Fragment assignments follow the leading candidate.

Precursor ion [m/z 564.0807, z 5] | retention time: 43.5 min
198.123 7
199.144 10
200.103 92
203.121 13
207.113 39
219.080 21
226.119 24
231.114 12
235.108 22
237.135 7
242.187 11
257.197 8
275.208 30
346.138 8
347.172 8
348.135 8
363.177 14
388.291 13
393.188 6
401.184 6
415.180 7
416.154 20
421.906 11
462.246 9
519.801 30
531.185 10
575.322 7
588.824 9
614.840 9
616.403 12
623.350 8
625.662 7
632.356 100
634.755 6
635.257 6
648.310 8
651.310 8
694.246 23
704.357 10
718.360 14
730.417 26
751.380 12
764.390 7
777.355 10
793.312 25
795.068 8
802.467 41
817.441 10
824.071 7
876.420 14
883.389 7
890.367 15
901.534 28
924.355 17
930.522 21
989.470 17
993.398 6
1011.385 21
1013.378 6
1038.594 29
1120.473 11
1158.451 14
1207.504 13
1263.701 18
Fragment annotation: 275.208: y2, 388.291: y3, 616.403: y5, 802.467: y7, 901.534: y8, 1038.594: y9, 519.801: y9^2+, 1263.701: y11, 632.356: y11^2+, 421.906: y11^3+, 730.417: y13^2+, 625.662: y16^3+, 718.360: y18^3+, 751.380: y19^3+, 795.068: y20^3+, 824.071: y21^3+, 200.103: b2, 347.172: b3, 257.197: y2-H2O, 575.322: y10-NH3^2+, 623.350: y11-H2O^2+, 198.123: internal-PQ-CO, 203.121: internal-MV-CO, 207.113: internal-FS-CO, 219.080: internal-SM, 226.119: internal-PQ, 231.114: internal-MV, 235.108: internal-FS, 237.135: internal-HV, 242.187: internal-IK, 363.177: internal-PQH, 415.180: internal-VADE, 416.154: internal-YDH, 462.246: internal-VPQH, 531.185: internal-DHYD, 648.310: internal-PQHVAD
Rank 1: AQFSMVYDHYDPVPQHVADEVIKK (confidence 0.99)
Modified residues: none | Molecular formula: C128H190N32O38S | Calculated monoisotopic mass: 2815.3640 Da | Precursor mass error: +1.1 ppm | Matched intensity: 69% | Bond coverage: 14 of 23 | Protein match: Elongation factor G (fusA, B8H414) | Location: 667-690 | Protein's organism: Caulobacter vibrioides

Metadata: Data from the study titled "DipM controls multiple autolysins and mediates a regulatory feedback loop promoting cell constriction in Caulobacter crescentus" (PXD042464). The specimen is from Caulobacter vibrioides. Sample details: strain: NA1000 derivative; material: cells; extract: anti-FLAG co-immunoprecipitation after formaldehyde crosslinking. Protease: trypsin. Acquired on Q Exactive Plus with HCD.